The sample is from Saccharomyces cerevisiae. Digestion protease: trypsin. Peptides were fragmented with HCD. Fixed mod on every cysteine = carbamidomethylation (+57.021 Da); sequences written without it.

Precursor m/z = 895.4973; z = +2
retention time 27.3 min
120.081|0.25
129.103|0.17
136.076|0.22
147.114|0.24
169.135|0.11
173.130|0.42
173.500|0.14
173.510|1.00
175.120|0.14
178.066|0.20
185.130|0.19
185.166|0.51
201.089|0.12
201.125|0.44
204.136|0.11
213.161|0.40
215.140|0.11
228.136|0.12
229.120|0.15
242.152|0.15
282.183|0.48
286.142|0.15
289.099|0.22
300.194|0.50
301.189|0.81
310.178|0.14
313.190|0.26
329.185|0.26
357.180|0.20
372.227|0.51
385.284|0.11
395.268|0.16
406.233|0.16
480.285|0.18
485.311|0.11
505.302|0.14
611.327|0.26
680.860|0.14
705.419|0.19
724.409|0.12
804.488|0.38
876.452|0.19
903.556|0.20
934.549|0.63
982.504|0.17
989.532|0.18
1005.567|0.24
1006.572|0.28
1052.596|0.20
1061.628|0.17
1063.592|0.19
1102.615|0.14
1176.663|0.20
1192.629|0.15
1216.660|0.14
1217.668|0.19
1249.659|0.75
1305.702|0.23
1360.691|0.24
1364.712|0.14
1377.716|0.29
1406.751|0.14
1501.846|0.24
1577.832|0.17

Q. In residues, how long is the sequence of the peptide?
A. Peptide length = 16 residues.

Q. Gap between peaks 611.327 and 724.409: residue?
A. Spacing 113.082 -> leucine or isoleucine (L/I), residue mass 113.084.

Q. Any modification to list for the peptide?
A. No reportable modification.

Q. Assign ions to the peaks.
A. 147.114 y1 +K; 310.178 y2 +Y; 480.285 y4 +GL; 611.327 y5 +M; 724.409 y6 +I; 934.549 y8 +PL; 1063.592 y9 +E; 1192.629 y10 +E; 1249.659 y11 +G; 1377.716 y12 +Q; 1577.832 y14 +SI; 213.161 b2 +VI; 300.194 b3 +S; 129.103 y1-H2O; 406.233 y3-NH3; 1360.691 y12-NH3; 282.183 b3-H2O; 395.268 b4-H2O; 185.166 a2; 329.185 internal SIQ; 136.076 imm. Y

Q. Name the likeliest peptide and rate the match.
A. VISIQGEEPLIMGLYK
Confidence in the match: 0.99

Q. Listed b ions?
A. b2 and b3.

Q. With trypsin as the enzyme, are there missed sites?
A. None present.

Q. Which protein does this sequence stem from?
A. Protein SDS24 (SDS24, P38314), residues 289 to 304.